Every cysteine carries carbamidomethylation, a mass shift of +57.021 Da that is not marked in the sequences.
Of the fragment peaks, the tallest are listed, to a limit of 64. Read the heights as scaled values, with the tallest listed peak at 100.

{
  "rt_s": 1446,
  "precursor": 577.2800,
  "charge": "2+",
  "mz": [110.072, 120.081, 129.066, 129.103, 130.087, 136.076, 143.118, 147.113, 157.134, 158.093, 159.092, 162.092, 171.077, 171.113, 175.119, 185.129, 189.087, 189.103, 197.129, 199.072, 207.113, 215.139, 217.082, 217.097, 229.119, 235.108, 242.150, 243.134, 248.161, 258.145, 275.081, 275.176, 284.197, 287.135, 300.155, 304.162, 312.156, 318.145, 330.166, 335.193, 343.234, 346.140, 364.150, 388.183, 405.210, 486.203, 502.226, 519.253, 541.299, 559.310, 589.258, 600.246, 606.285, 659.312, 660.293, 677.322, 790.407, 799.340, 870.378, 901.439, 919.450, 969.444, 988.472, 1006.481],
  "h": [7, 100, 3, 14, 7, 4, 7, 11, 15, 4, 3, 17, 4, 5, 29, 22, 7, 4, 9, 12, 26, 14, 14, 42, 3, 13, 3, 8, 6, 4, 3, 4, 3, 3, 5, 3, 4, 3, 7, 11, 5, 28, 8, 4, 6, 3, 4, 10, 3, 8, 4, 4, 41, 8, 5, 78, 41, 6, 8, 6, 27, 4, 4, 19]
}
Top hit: FSEIASNTER
Probability: 0.99
Lower-ranked matches: -
Modifications: none
Formula: C48H76N14O19
Calculated mass: 1152.5411 Da
Explained intensity: 77%
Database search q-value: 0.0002
Protein match: Chitinase-3-like protein 1 (Chi3l1, Q61362)
Protein positions: 115-124
Labelled peaks:
* 120.081 = imm F
* 157.134 = internal-IA-28
* 158.093 = y(1)-17
* 175.119 = y(1)
* 185.129 = internal-IA
* 189.087 = internal-SE-28
* 199.072 = internal-SE-18
* 207.113 = a(2)
* 215.139 = internal-EI-28
* 217.082 = internal-SE
* 217.097 = b(2)-18
* 235.108 = b(2)
* 243.134 = internal-EI
* 287.135 = y(2)-17
* 304.162 = y(2)
* 312.156 = internal-SEI-18
* 330.166 = internal-SEI
* 346.140 = b(3)-18
* 364.150 = b(3)
* 388.183 = y(3)-17
* 405.210 = y(3)
* 502.226 = y(4)-17
* 519.253 = y(4)
* 589.258 = y(5)-17
* 606.285 = y(5)
* 659.312 = y(6)-18
* 660.293 = y(6)-17
* 677.322 = y(6)
* 790.407 = y(7)
* 901.439 = y(8)-18
* 919.450 = y(8)
* 988.472 = y(9)-18
* 1006.481 = y(9)

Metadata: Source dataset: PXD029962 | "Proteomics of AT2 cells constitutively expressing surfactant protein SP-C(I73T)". The specimen is from Mus musculus. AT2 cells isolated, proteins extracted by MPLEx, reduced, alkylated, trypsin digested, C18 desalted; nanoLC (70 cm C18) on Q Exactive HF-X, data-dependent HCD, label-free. The proteins were cleaved with trypsin. Precursors were fragmented using HCD.